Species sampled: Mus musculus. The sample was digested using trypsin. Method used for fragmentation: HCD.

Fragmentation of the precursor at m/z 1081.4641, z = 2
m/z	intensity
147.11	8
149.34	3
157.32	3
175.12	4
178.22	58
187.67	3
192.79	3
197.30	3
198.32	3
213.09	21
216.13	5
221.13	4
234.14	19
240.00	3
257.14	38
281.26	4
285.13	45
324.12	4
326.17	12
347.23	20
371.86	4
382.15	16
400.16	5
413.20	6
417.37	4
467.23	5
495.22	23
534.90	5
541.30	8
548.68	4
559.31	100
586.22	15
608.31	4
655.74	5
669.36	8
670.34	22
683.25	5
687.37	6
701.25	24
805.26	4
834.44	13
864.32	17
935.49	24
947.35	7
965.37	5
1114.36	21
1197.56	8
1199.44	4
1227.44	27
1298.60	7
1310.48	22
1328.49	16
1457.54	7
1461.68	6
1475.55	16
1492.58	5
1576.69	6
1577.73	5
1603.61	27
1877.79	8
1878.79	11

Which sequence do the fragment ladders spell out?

The precursor at m/z 1081.4641 with charge 2+ has a neutral mass of 2160.914 Da.

y series, reading in from the C-terminus, initial value water plus a proton (19.018):
y1 147.11: +128.09 = K
y2 234.14: +87.03 = S
y3 347.23: +113.09 = L/I
y5 559.31: +212.08 = a gap consistent with D + P
y6 687.37: +128.06 = Q
y7 834.44: +147.07 = F
y8 935.49: +101.05 = T
y10 1197.56: +262.07 = a gap consistent with C(+45.99) + L/I, or D + M(+15.99), or M + M
y11 1298.60: +101.04 = T
y12 1461.68: +163.08 = Y
y13 1576.69: +115.01 = D
y 1877.79: +301.10 = a gap consistent with D + W
From the last y ion to the whole peptide (MH+): 284.13 = a gap consistent with F + H

Reading from the N-terminal end, the b series starts at a proton (1.007):
b2 285.13: +284.12 = a gap consistent with F + H
b3 400.16: +115.03 = D
b 586.22: +186.06 = a gap consistent with W, or A + D, or E + G
b 701.25: +115.03 = D
b 864.32: +163.07 = Y
b 965.37: +101.05 = T
b 1114.36: +148.99 = C(+45.99)
b 1227.44: +113.08 = L/I
b 1328.49: +101.05 = T
b 1475.55: +147.06 = F
b 1603.61: +128.06 = Q

Sequence with mass gaps: [gap 284.12]D[gap 186.06]DYTC(+45.99)LTFQ[gap 212.08]LSK. L stands for leucine or isoleucine, which have the same mass.

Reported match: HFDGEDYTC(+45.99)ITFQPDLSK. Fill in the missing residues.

HF weighs 284.127, for the gap of 284.12.
GE weighs 186.064, for the gap of 186.06.
PD weighs 212.080, for the gap of 212.08.
Its calculated mass is 2160.913 Da, and the precursor gives 2160.914.

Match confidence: 99%
Peak labels: 147.11 -> y1 | 213.09 -> internal-PD | 216.13 -> y2-H2O | 234.14 -> y2 | 257.14 -> a2 | 285.13 -> b2 | 326.17 -> internal-PDL | 347.23 -> y3 | 382.15 -> b3-H2O | 400.16 -> b3 | 413.20 -> internal-PDLS | 541.30 -> y5-H2O | 548.68 -> b9-H2O(2+) | 559.31 -> y5 | 586.22 -> b5 | 655.74 -> b11-H2O(2+) | 669.36 -> y6-H2O | 670.34 -> y6-NH3 | 683.25 -> b6-H2O | 687.37 -> y6 | 701.25 -> b6 | 834.44 -> y7 | 864.32 -> b7 | 935.49 -> y8 | 947.35 -> b8-H2O | 965.37 -> b8 | 1114.36 -> b9 | 1197.56 -> y10 | 1199.44 -> a10 | 1227.44 -> b10 | 1298.60 -> y11 | 1310.48 -> b11-H2O | 1328.49 -> b11 | 1457.54 -> b12-H2O | 1461.68 -> y12 | 1475.55 -> b12 | 1576.69 -> y13 | 1603.61 -> b13 | 1877.79 -> y16 | 1878.79 -> y16 iso1